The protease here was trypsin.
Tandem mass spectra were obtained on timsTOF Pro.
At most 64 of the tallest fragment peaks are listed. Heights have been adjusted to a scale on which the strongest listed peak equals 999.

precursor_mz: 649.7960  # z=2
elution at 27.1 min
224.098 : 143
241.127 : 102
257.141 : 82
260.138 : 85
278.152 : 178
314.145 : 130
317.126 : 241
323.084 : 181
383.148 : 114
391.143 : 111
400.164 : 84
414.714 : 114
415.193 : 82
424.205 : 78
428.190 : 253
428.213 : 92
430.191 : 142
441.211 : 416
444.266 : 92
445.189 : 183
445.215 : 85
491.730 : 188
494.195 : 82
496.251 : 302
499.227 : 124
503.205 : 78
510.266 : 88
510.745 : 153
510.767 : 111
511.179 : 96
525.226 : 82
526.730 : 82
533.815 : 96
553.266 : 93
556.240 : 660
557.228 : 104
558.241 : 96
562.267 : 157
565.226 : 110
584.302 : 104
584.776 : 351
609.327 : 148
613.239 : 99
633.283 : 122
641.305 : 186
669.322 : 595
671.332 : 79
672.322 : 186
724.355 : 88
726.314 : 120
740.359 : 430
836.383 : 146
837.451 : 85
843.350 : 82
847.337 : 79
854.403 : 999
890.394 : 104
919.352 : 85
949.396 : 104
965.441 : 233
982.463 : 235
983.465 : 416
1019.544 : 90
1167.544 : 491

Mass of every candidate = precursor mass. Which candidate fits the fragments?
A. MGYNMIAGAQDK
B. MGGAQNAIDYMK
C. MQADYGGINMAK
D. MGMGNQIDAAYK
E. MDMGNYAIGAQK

MGGAQNAIDYMK, listed as B. Matching the b and y ions to the spectrum gives 1 for A, 11 for B, 1 for C, 2 for D and 1 for E.

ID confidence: very strong
Peak labels: y2 at 278.15 | internal-AQN at 314.15 | b4 at 317.13 | y3 at 441.21 | b5 at 445.19 | y8 2+ at 491.73 | y4 at 556.24 | b7-NH3 at 613.24 | y5 at 669.32 | b8-NH3 at 726.31 | y6 at 740.36 | y7-H2O at 836.38 | y7 at 854.40 | y8-NH3 at 965.44 | y8 at 982.46 | y11 at 1167.54